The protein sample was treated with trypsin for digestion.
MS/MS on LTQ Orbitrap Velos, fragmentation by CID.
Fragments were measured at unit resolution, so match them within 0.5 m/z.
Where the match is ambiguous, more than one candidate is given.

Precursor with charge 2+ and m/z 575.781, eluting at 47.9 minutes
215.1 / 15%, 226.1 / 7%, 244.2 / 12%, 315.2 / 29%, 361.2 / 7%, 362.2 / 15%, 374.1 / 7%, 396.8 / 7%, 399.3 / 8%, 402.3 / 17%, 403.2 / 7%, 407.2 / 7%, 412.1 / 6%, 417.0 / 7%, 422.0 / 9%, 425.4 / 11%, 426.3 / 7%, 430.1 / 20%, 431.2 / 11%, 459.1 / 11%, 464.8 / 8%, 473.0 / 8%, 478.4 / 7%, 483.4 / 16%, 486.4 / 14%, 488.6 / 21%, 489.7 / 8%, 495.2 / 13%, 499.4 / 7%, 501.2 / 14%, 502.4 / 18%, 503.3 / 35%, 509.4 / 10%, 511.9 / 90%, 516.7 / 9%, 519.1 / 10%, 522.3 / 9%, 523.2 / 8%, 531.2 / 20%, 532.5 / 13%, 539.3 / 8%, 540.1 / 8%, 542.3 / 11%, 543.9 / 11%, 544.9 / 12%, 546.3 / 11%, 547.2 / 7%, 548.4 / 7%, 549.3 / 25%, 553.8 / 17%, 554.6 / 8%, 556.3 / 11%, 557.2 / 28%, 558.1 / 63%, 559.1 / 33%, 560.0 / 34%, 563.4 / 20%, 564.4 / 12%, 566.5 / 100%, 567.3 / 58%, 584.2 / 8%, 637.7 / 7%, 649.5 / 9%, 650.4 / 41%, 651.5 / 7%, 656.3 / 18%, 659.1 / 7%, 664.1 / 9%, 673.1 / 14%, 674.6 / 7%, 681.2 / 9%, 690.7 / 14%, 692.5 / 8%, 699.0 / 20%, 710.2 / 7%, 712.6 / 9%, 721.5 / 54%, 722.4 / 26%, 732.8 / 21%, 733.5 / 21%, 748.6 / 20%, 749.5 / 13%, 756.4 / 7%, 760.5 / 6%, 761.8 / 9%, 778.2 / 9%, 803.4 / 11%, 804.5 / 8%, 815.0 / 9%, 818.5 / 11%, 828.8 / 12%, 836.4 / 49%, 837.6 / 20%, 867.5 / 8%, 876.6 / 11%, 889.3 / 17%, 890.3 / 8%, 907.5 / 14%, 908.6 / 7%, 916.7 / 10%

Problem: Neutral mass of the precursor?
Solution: Applying (m/z − 1.00728) × 2 yields 1149.547 Da.

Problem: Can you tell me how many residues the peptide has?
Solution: Residues: 11.

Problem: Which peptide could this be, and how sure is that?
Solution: AGWDATFSAPK
Chance of being right: 0.99
Also possible: n/a

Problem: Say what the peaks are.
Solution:
mz,ion
566.5,parent-H2O^2
511.9,y9^2
721.5,y7
836.4,y8
650.4,y6
315.2,b3 or y3
722.4,y7 M+1
549.3,y5
430.1,b4
837.6,y8 M+1
402.3,y4
501.2,b5
907.5,b9
244.2,y2
651.5,y6 M+1
908.6,b9 M+1
412.1,b4-H2O

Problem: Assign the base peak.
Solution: The peak at m/z 566.5 comes from parent-H2O^2, that is, the whole peptide after loss of water.